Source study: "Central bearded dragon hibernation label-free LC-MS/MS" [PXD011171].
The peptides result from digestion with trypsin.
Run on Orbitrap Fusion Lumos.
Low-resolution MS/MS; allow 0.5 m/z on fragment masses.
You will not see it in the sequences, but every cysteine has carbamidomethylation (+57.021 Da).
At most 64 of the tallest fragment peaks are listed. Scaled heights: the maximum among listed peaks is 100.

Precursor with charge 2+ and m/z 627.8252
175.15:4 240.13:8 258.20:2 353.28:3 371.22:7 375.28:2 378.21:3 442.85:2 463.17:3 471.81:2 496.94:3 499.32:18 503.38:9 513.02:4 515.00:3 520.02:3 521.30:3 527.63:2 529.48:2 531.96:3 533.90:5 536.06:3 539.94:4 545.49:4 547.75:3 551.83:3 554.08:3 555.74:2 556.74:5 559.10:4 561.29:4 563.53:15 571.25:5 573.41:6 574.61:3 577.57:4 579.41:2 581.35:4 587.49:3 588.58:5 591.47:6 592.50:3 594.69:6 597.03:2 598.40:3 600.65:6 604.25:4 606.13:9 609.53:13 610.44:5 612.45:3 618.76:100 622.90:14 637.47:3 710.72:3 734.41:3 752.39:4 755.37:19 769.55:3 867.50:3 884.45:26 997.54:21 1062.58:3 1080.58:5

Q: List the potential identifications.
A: {"EKIEHDKAER": "high"}

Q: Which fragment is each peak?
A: y1 at 175.15 | y3 at 375.28 | y4 at 503.38 | y6 at 755.37 | y6^2+ at 378.21 | y7 at 884.45 | y8 at 997.54 | y8^2+ at 499.32 | y9^2+ at 563.53 | b2 at 258.20 | b3 at 371.22 | b5 at 637.47 | b6 at 752.39 | b9 at 1080.58 | y7-NH3 at 867.50 | b2-H2O at 240.13 | b3-H2O at 353.28 | b6-H2O at 734.41 | b9-H2O at 1062.58 | p-H2O^2+ at 618.76